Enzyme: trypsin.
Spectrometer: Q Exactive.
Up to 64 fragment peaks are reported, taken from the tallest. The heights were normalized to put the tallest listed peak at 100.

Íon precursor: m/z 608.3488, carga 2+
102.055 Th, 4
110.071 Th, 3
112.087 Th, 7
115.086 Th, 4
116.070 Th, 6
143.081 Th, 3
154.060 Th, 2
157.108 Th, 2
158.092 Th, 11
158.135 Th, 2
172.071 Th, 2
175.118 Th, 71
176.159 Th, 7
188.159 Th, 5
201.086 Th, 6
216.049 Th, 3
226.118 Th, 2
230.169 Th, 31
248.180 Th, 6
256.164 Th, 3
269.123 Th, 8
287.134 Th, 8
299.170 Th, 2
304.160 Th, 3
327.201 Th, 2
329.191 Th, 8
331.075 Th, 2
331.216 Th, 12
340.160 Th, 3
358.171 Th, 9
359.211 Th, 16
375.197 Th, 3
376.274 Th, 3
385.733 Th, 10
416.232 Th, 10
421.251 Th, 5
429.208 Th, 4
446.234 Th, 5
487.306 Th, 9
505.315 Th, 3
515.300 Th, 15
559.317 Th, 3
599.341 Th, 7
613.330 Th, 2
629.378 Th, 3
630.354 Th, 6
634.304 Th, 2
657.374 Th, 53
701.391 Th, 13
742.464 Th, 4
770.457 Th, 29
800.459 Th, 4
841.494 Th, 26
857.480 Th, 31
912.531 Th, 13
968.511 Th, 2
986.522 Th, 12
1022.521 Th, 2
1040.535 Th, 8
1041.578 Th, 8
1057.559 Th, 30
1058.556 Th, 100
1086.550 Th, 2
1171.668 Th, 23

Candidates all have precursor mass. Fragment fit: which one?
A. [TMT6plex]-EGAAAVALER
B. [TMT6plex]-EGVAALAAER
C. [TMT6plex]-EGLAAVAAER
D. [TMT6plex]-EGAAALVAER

Candidate B.

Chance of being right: 99%
Peak identities: 102.055 is imm E, 112.087 is imm R-NH3, 115.086 is int(AA-CO), 143.081 is int(AA), 157.108 is y1-H2O, 158.092 is y1-NH3, 175.118 is y1, 201.086 is int(AE), 230.169 is cleaved tag, 256.164 is int(AAL), 287.134 is y2-NH3, 299.170 is int(GVAA), 304.160 is y2, 327.201 is int(AALA), 331.216 is a1, 358.171 is y3-NH3, 359.211 is b1, 375.197 is y3, 416.232 is b2, 429.208 is y4-NH3, 446.234 is y4, 487.306 is a3, 515.300 is b3, 559.317 is y5, 599.341 is p-H2O 2+, 613.330 is y6-NH3, 629.378 is a5, 630.354 is y6, 657.374 is b5, 701.391 is y7, 742.464 is a6, 770.457 is b6, 800.459 is y8, 841.494 is b7, 857.480 is y9, 912.531 is b8, 1041.578 is b9